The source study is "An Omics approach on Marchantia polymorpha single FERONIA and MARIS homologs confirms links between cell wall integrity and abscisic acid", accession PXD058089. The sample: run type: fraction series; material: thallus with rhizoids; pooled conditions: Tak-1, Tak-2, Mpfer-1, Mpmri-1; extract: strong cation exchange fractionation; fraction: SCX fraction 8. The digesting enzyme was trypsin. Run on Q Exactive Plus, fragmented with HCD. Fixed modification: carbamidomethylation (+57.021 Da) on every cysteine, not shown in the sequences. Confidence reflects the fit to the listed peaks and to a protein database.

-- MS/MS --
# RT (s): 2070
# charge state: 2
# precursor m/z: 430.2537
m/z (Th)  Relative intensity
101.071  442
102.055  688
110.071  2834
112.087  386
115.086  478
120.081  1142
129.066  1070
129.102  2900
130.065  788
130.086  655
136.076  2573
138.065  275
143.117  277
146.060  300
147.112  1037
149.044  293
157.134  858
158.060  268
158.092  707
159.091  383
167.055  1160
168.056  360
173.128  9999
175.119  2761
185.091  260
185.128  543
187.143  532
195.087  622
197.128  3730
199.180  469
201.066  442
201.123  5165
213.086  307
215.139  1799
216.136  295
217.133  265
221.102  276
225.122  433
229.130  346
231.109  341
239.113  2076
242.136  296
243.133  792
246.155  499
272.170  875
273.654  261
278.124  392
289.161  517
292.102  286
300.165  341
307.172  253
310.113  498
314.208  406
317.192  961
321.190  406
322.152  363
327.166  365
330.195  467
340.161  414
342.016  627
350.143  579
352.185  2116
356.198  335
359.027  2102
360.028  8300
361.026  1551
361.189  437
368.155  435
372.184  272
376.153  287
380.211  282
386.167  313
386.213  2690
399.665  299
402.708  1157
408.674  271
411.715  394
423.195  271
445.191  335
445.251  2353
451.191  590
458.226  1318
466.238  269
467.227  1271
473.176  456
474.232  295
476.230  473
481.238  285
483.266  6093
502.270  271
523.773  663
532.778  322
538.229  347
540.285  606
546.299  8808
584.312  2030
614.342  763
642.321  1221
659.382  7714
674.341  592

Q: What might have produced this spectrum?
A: SLITQAAR [99%]

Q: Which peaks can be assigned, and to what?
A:
y1	175.12
y2	246.16
y3	317.19
y4	445.25
y5	546.30
y5^2+	273.65
y6	659.38
y6^2+	330.20
b2	201.12
b3	314.21
y1-NH3	158.09
y2-NH3	229.13
y3-NH3	300.17
y6-H2O^2+	321.19
a2	173.13
Q immonium	101.07
R-NH3 immonium	112.09